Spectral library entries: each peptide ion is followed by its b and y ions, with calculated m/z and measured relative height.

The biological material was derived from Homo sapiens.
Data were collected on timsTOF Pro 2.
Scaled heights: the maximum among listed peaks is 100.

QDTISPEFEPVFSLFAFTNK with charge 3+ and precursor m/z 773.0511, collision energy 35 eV
<pre>
587.32 : 75 [y10++];
635.85 : 66 [y11++];
700.37 : 9 [y12++];
727.38 : 57 [y6];
1047.46 : 50 [b9];
1144.52 : 100 [b10];
1173.63 : 31 [y10]
</pre>

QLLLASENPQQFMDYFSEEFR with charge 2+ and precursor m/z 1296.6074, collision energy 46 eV
<pre>
468.32 : 81 [b4];
539.36 : 27 [b5];
580.27 : 80 [y4];
667.30 : 61 [y5];
755.43 : 34 [b7];
814.37 : 32 [y6];
869.47 : 76 [b8];
977.44 : 54 [y7];
1094.58 : 100 [b10];
1223.50 : 33 [y9];
1369.71 : 29 [b12]
</pre>

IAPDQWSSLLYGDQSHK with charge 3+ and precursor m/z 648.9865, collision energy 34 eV
<pre>
282.18 : 58 [b3];
417.69 : 59 [y7++];
474.23 : 69 [y8++];
499.26 : 34 [y4];
614.29 : 69 [y5];
671.31 : 100 [y6];
774.88 : 52 [y13++];
798.38 : 28 [b7];
834.37 : 47 [y7];
880.92 : 66 [y15++];
916.43 : 56 [y16++];
947.46 : 19 [y8];
1234.61 : 42 [y11]
</pre>

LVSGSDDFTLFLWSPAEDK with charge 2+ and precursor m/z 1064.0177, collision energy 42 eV
<pre>
391.18 : 36 [y3];
462.22 : 36 [y4];
559.27 : 47 [y5];
646.30 : 100 [y6];
674.30 : 19 [b7];
821.37 : 36 [b8];
832.38 : 24 [y7];
922.42 : 52 [b9];
945.47 : 40 [y8];
1035.50 : 26 [b10];
1092.54 : 17 [y9];
1182.57 : 23 [b11];
1295.65 : 6 [b12];
1568.76 : 15 [y13]
</pre>